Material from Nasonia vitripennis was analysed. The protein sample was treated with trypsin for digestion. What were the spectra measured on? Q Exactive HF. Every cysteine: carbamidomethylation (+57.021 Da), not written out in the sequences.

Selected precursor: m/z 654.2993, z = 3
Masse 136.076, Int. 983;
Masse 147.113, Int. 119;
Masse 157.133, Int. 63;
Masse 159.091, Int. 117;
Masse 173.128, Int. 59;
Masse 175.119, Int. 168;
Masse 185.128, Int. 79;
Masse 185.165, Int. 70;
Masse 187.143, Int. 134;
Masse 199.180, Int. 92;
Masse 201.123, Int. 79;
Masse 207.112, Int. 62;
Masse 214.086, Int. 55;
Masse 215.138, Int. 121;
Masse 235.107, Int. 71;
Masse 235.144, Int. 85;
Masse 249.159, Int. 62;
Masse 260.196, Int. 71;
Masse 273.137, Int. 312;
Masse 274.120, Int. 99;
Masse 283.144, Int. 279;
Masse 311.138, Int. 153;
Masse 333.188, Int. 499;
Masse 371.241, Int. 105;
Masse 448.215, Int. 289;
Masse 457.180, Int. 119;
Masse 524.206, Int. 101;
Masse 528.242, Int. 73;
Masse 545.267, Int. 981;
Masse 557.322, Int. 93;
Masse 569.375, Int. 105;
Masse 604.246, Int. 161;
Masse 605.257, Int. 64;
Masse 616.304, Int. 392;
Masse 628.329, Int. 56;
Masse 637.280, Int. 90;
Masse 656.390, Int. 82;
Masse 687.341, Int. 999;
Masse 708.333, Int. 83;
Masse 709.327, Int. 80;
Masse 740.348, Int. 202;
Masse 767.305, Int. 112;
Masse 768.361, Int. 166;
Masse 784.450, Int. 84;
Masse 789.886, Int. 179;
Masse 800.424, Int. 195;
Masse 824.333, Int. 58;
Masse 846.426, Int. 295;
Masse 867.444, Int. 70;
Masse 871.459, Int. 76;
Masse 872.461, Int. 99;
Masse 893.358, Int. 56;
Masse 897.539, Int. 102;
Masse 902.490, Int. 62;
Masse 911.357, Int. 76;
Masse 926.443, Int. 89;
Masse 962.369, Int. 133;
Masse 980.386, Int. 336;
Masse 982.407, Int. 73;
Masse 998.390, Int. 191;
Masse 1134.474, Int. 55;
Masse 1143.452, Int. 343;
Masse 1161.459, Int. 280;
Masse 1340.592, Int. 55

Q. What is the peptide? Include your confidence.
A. DFGHFYGSSYIAAPDGTR (confidence 99%)

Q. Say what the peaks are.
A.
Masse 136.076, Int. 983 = immonium Y;
Masse 147.113, Int. 119 = none;
Masse 157.133, Int. 63 = int IA-CO;
Masse 159.091, Int. 117 = none;
Masse 173.128, Int. 59 = none;
Masse 175.119, Int. 168 = y1;
Masse 185.128, Int. 79 = int IA;
Masse 185.165, Int. 70 = none;
Masse 187.143, Int. 134 = none;
Masse 199.180, Int. 92 = none;
Masse 201.123, Int. 79 = none;
Masse 207.112, Int. 62 = none;
Masse 214.086, Int. 55 = none;
Masse 215.138, Int. 121 = none;
Masse 235.107, Int. 71 = a2;
Masse 235.144, Int. 85 = none;
Masse 249.159, Int. 62 = none;
Masse 260.196, Int. 71 = none;
Masse 273.137, Int. 312 = y5 2+;
Masse 274.120, Int. 99 = none;
Masse 283.144, Int. 279 = int FY-CO;
Masse 311.138, Int. 153 = int FY;
Masse 333.188, Int. 499 = y3;
Masse 371.241, Int. 105 = none;
Masse 448.215, Int. 289 = y4;
Masse 457.180, Int. 119 = b4;
Masse 524.206, Int. 101 = none;
Masse 528.242, Int. 73 = y5-NH3;
Masse 545.267, Int. 981 = y5;
Masse 557.322, Int. 93 = none;
Masse 569.375, Int. 105 = none;
Masse 604.246, Int. 161 = b5;
Masse 605.257, Int. 64 = none;
Masse 616.304, Int. 392 = y6;
Masse 628.329, Int. 56 = none;
Masse 637.280, Int. 90 = none;
Masse 656.390, Int. 82 = none;
Masse 687.341, Int. 999 = y7;
Masse 708.333, Int. 83 = none;
Masse 709.327, Int. 80 = none;
Masse 740.348, Int. 202 = none;
Masse 767.305, Int. 112 = none;
Masse 768.361, Int. 166 = none;
Masse 784.450, Int. 84 = none;
Masse 789.886, Int. 179 = none;
Masse 800.424, Int. 195 = y8;
Masse 824.333, Int. 58 = b7;
Masse 846.426, Int. 295 = none;
Masse 867.444, Int. 70 = none;
Masse 871.459, Int. 76 = none;
Masse 872.461, Int. 99 = none;
Masse 893.358, Int. 56 = b8-H2O;
Masse 897.539, Int. 102 = none;
Masse 902.490, Int. 62 = none;
Masse 911.357, Int. 76 = none;
Masse 926.443, Int. 89 = none;
Masse 962.369, Int. 133 = none;
Masse 980.386, Int. 336 = b9-H2O;
Masse 982.407, Int. 73 = none;
Masse 998.390, Int. 191 = b9;
Masse 1134.474, Int. 55 = none;
Masse 1143.452, Int. 343 = b10-H2O;
Masse 1161.459, Int. 280 = b10;
Masse 1340.592, Int. 55 = none

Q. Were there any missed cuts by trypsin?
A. Missed cleavages: none.

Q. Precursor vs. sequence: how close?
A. We calculate m/z 654.2990, so the error is +0.5 ppm.

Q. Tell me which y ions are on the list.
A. y1, y3, y4, y5, y6, y7 and y8.

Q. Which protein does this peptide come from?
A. Beta-ureidopropionase (100114526, A0A7M7G229), residues 313 to 330.